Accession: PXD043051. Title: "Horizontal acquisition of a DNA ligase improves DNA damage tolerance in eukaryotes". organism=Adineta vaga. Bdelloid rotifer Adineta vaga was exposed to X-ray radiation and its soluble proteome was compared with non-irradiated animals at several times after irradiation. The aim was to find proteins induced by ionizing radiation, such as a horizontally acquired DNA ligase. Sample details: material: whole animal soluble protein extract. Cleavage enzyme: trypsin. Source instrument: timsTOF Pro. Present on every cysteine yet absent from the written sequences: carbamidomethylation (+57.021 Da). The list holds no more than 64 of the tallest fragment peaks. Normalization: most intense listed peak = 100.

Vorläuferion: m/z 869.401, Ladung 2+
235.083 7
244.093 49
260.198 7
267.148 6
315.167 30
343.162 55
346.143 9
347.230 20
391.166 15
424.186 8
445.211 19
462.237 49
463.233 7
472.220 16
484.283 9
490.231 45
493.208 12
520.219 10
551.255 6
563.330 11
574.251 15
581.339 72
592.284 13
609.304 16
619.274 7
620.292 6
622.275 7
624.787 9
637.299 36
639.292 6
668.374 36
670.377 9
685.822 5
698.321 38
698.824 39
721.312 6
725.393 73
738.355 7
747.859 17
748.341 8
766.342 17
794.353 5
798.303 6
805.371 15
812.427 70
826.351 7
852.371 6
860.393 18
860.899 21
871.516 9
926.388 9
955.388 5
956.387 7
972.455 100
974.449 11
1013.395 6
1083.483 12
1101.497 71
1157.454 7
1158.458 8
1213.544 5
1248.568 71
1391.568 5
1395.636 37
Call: GADVFFECSGSPHSIK
Confidence: high, 99%
Modifications: only the fixed ones; Chemical formula: C76H112N20O25S; Monoisotopic mass: 1736.7828 Da; Intensity explained: 82%; Measured neutral mass: 1736.787 Da; Order not fixed by the main ion series: G1-A2, I15-K16
Assignments: y9 (972.455), y7 (725.393), y5 (581.339), y10 (1101.497), y11 (1248.568), y8 (812.427), b4 (343.162), a5 (462.237), b3 (244.093), b5 (490.231), y12++ 13C (698.824), y12++ (698.321), y12 (1395.636), y6 (668.374), b6 (637.299), a4 (315.167), p-H2O++ 13C (860.899), y3 (347.230), p-H2O++ (860.393), b7 (766.342), y13++ (747.859), a6 (609.304), b5-H2O (472.220), y14++ (805.371), y10-H2O (1083.483), y5-H2O (563.330), y11++ (624.787), y4 (484.283), FFE internal (424.186), b11 13C (1158.458), y2 (260.198), b11 (1157.454), b9 (1013.395), y10++ (551.255), b13 (1391.568)